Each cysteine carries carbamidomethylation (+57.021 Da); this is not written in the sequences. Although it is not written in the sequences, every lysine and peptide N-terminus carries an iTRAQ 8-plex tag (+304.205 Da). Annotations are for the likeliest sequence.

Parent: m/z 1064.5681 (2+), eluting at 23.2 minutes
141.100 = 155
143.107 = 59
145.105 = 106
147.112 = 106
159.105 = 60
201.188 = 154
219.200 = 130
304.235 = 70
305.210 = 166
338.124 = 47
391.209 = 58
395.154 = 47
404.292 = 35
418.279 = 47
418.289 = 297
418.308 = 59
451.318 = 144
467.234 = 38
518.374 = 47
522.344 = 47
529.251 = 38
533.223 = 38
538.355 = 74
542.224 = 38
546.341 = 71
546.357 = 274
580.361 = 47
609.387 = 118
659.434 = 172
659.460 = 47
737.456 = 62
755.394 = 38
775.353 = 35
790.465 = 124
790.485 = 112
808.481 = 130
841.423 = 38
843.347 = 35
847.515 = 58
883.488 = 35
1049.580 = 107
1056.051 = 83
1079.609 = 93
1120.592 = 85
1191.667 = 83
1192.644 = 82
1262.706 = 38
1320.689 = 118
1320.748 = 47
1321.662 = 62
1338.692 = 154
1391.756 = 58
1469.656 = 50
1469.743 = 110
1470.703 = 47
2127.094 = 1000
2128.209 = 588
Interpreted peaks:
mz,ion
418.289,b1
546.357,b2
659.434,b3
305.210,intact tag
1338.692,y11
451.318,y1
808.481,y5
790.465,y5-H2O
609.387,y3
1320.689,b10
790.485,b4
1469.743,y12
1049.580,b7
1079.609,y8
1120.592,b8
1191.667,b9
1056.051,precursor-NH3^2+
538.355,y2
737.456,y4
1321.662,y11-NH3
847.515,b5
1391.756,b11
518.374,a2
Potential peptides:
* LQLMGSDAAEAQASK (firm)
Modified residues: only the fixed ones
Mass error: -11.2 ppm
Intensity explained: 44%
Backbone bonds with an ion: 13 of 14
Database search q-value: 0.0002
Measured neutral mass: 2127.122 Da

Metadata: Material from Arachis hypogaea was analysed. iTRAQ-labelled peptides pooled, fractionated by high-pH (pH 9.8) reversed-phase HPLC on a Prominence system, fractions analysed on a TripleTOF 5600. Conditions of this sample: run type: fraction series; material: shell; extract: high-pH reversed-phase peptide fraction; itraq channels: mixed treatment conditions. The protease used was trypsin. Run on TripleTOF 5600.